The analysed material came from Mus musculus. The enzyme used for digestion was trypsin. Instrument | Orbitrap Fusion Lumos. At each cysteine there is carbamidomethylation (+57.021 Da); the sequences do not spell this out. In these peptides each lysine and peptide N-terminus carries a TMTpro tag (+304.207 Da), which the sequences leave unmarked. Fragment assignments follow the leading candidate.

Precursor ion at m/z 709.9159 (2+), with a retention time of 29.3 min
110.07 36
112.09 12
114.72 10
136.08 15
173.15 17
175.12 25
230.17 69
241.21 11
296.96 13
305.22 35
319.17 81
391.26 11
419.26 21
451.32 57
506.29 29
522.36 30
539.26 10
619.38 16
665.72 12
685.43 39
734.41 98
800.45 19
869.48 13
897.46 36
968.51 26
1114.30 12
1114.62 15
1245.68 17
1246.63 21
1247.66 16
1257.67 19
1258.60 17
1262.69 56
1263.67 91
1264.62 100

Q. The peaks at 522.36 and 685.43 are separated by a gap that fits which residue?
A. The observed gap, 163.07, agrees with the residue mass of tyrosine (Y), 163.06.

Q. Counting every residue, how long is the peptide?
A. The peptide has 7 residues.

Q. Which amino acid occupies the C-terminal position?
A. K (lysine).

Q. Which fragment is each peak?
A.
451.32: y1+
522.36: y2+
685.43: y3+
800.45: y4+
419.26: b1+
506.29: b2+
619.38: b3+
734.41: b4+
897.46: b5+
968.51: b6+
391.26: a1+
869.48: a5+
136.08: imm Y
305.22: whole tag

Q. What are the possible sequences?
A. NSLDYAK
Confidence: 0.99

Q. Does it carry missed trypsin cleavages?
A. Zero missed sites.